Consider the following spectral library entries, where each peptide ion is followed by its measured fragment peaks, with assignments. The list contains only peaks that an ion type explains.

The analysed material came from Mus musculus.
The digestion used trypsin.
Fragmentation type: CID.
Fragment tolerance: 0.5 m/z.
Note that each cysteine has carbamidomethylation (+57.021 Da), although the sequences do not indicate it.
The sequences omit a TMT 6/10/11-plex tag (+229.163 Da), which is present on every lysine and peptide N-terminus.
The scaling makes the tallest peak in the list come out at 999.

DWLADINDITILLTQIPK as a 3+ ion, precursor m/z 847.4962
```text
(376.3,52) y1
(473.4,548) y2
(474.3,83) y2 iso1
(586.4,156) y3
(587.5,52) y3 iso1
(714.5,41) y4
(741.6,154) b11-H2O²⁺
(750.8,44) b11²⁺
(807.2,204) b12²⁺
(815.6,42) y5
(816.6,16) y5 iso1
(863.7,200) b13²⁺
(905.3,166) b14-H2O²⁺ or y14-NH3²⁺
(914.3,238) b14²⁺
(928.7,10) y6
(969.3,50) b15-H2O²⁺
(978.3,72) b15²⁺
(1034.9,999) b16²⁺
(1285.7,22) b9
(1499.9,26) b11
(1501.0,26) b11 iso1
```
Certainty: almost certain, 99%

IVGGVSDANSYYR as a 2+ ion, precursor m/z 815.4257
```text
(315.4,177) a1
(343.4,272) b1
(442.3,165) b2
(556.4,219) b4
(773.5,999) y6
(857.6,871) b7
(858.6,172) b7 iso1
(870.5,185) y7-H2O
(975.6,307) y8
(1188.7,504) y11
(1287.7,445) y12
```
Certainty: almost certain, 98%